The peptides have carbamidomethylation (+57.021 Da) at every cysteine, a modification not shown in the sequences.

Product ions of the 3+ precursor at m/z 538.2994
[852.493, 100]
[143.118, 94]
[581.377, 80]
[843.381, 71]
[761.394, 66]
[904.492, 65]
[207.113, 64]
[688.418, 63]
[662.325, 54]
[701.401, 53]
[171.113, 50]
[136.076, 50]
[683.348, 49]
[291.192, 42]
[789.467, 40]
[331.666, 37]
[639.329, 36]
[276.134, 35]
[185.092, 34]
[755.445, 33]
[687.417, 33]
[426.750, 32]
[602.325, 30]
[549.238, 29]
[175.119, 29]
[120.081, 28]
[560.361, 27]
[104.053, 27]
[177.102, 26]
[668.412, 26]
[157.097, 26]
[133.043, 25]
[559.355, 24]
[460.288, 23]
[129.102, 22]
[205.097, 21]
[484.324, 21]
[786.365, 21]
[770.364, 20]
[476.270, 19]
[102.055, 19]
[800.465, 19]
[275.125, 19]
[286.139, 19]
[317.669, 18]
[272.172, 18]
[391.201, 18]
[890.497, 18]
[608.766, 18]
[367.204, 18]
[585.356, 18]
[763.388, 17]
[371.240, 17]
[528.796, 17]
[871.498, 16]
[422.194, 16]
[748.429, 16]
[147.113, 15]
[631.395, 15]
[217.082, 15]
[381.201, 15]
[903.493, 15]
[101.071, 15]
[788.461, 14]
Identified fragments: 102.055 immonium E, 175.119 y1, 272.172 y2, 275.125 b5²⁺, 291.192 y5²⁺, 331.666 b6²⁺, 371.240 y3, 381.201 b7²⁺, 426.750 y8²⁺, 484.324 y4, 549.238 b5, 581.377 y5, 662.325 b6, 668.412 y6, 755.445 y7, 761.394 b7, 852.493 y8
Peptide: KN(-17.03)GHEIVPSSPLVPR - leaning, 70%; else something unlisted - doubtful, 30%
Neutral mass: 1611.876 Da

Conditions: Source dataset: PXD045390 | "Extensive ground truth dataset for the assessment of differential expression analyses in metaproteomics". Protease: trypsin. The mass spectrometer used was Orbitrap Exploris 480, with HCD as the fragmentation method.